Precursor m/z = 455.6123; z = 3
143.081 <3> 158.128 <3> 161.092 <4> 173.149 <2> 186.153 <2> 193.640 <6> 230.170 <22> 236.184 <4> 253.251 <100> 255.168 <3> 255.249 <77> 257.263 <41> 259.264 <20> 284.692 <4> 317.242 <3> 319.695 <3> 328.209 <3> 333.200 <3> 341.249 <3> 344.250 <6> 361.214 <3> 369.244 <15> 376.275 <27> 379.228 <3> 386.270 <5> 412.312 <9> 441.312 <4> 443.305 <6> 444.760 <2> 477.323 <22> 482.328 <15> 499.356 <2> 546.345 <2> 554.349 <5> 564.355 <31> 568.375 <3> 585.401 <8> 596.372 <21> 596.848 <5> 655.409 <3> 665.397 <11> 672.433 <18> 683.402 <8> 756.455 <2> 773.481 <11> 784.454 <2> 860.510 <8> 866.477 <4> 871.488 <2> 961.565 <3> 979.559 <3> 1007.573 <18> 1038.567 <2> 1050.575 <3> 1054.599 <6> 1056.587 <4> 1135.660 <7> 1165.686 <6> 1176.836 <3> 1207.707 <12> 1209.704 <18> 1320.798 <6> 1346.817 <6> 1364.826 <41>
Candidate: (tmt)-RINSTSTK(tmt)
Match confidence: 99%
Other possibilities: none
Mods: a TMT 6/10/11-plex tag on the N-terminus and a TMT 6/10/11-plex tag on K8; Chemical formula: C52[13C]8H107N15[15N]2O18; Calculated monoisotopic mass: 1363.8189 Da; Mass error: -2.8 ppm; Matched intensity: 34%; Bonds covered: 6 of 7; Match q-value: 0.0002; Neutral mass: 1363.815 Da
Explained peaks:
193.640 b1^2
230.170 whole tag
333.200 y4^2
376.275 y1
386.270 b1
444.760 b6^2
477.323 y2
482.328 b2-NH3
499.356 b2
546.345 y3-H2O
564.355 y3
585.401 a3
596.372 b3-NH3
665.397 y4
683.402 b4-NH3
784.454 b5-NH3
866.477 y6
871.488 b6-NH3
961.565 y7-H2O
979.559 y7
1364.826 parent

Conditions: Derived from Lathyrus oleraceus subsp. oleraceus. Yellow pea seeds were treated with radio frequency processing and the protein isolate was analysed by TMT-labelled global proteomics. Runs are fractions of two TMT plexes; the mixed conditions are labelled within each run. Experimental condition: material: seed protein isolate. Protease for the digest: trypsin. Measurements were performed with Q Exactive as the instrument.